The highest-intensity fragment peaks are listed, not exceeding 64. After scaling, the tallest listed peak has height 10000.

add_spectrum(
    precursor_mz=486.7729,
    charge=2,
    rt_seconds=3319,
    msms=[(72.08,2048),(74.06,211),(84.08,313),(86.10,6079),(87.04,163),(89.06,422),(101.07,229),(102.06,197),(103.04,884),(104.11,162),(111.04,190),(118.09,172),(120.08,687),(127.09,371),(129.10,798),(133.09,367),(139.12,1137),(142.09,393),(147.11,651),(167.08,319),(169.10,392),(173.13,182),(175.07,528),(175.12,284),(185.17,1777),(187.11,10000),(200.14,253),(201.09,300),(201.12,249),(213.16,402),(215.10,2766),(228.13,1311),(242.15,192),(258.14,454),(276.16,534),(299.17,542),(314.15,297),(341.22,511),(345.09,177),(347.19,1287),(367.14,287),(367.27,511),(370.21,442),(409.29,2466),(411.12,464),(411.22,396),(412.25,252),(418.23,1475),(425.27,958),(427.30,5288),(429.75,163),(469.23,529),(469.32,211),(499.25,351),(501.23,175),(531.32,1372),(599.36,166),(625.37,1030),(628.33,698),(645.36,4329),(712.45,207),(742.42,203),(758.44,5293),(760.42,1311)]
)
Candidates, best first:
* DVINLAAEK | 99%
Mods: none; Elemental formula: C42H73N11O15; Monoisotopic mass: 971.5288 Da; Precursor mass error: +2.6 ppm; Backbone bonds with an ion: 7 of 8; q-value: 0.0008; Measured neutral mass: 971.531 Da; Stretches of unproven order: D1-V2
Fragment matches:
147.11 → y(1)
276.16 → y(2)
347.19 → y(3)
418.23 → y(4)
531.32 → y(5)
645.36 → y(6)
758.44 → y(7)
215.10 → b(2)
129.10 → y(1)-H2O
258.14 → y(2)-H2O
628.33 → y(6)-NH3
187.11 → a(2)
185.17 → VI-CO internal
200.14 → IN-CO internal
201.09 → AE internal
213.16 → VI internal
228.13 → IN internal
299.17 → NLA internal
341.22 → INL internal
370.21 → NLAA internal
72.08 → imm. V
84.08 → imm. K-NH3
86.10 → imm. L/I
102.06 → imm. E

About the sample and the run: organism=Homo sapiens. Conditions of this sample: extract: MHC class I immunoprecipitated peptides. Data were acquired on peptides that had not been treated with a protease. Spectrometer: orbitrap.